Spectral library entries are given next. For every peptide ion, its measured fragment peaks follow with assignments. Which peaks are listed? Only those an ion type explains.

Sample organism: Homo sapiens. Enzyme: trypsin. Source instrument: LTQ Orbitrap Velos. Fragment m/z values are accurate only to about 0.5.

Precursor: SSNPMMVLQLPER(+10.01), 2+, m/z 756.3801
<pre>
411.18 <99> [y3],
524.28 <99> [y4],
612.30 <94> [y10 2+],
652.33 <67> [y5],
729.33 <57> [b7-H2O],
747.43 <84> [precursor-H2O 2+],
765.39 <100> [y6],
860.35 <54> [b8],
864.45 <60> [y7],
988.37 <61> [b9],
995.46 <35> [y8],
1083.42 <23> [b10-H2O],
1101.42 <90> [b10],
1102.49 <12> [b10 13C],
1223.50 <61> [y10]
</pre>
Estimated confidence: confident, 99%